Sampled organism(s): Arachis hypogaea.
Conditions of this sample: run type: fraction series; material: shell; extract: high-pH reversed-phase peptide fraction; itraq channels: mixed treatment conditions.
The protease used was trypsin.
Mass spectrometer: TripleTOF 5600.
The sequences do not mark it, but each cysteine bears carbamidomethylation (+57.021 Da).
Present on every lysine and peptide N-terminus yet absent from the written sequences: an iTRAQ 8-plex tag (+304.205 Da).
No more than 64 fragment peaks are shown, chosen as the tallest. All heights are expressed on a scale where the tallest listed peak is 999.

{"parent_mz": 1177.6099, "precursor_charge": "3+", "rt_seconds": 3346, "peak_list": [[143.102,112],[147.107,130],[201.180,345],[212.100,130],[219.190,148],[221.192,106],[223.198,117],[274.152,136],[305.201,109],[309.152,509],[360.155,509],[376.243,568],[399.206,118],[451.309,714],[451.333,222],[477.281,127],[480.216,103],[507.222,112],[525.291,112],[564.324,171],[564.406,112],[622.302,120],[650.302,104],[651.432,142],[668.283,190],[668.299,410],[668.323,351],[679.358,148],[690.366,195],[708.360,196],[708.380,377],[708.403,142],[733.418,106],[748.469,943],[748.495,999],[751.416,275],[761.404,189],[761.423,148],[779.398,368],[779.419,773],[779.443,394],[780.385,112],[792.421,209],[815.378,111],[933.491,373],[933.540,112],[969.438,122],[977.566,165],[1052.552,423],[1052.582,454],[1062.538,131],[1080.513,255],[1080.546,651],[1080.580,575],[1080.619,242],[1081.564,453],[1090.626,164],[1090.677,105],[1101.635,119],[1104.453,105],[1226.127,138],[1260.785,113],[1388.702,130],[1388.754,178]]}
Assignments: 564.406 y(2) | 651.432 y(3) | 748.495 y(4) | 977.566 y(6) | 1090.626 y(7) | 1226.127 y(20) 2+ | 376.243 b(1) | 564.324 b(3) | 708.380 b(5) | 779.419 b(6) | 933.491 b(8) | 1080.546 b(9) | 1388.702 b(12) | 690.366 b(5)-H2O | 761.404 b(6)-H2O | 1062.538 b(9)-H2O | 309.152 internal PPN | 360.155 internal PFD | 507.222 internal PFDF | 668.299 internal PPNPFD
Suggested sequence: ATSGSAPGFPPNPFDFSAMSGLLNDPSIK [probable]
Modifications: only the fixed ones | Mass error: +1.9 ppm | Share of listed intensity explained: 41% | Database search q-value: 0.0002 | Precursor neutral mass: 3529.808 Da